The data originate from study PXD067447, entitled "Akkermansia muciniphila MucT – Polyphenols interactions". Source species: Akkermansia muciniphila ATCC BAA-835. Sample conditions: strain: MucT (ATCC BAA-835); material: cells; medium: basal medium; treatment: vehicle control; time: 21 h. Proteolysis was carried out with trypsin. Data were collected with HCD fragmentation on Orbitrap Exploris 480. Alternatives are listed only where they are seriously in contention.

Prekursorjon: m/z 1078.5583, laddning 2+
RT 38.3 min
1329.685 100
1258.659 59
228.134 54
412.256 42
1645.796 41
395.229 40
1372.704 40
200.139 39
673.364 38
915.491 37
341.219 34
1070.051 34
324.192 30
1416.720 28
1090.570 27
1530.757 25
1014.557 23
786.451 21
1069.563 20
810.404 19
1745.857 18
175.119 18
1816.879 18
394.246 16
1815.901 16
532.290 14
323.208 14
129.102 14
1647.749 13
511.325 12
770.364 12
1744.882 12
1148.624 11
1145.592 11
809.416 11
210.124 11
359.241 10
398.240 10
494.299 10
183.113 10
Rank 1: QVIAVDNSPSMVELGQELAR (secure)
Molecular formula: C91H154N26O32S | Precursor error: +3.6 ppm | Backbone bonds with an ion: 14 of 19 | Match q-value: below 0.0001 | From protein: Transcriptional regulator, ArsR family (Amuc_1067, B2UR08) | Organism: Akkermansia muciniphila | Neutral mass: 2155.102 Da | Order taken from the database: Q1-V2, P9-S10, G15-E17, L18-A19
Explained peaks:
175.119  y1
200.139  a2
210.124  b2-H2O
228.134  b2
323.208  b3-H2O
324.192  b3-NH3
341.219  b3
359.241  y3
394.246  b4-H2O
395.229  b4-NH3
412.256  b4
494.299  b5-NH3
511.325  b5
673.364  y6
786.451  y7
809.416  b8-H2O
810.404  b8-NH3
915.491  y8
1014.557  y9
1070.051  precursor-NH3++
1145.592  y10
1329.685  y12
1416.720  y13
1530.757  y14
1645.796  y15
1815.901  y17
Looks chimeric with: SALEGDLVNPAPFISNPPYR (2+, m/z 1079.06): y4 532.290, y9 1090.570, y11 1258.659, y12 1372.704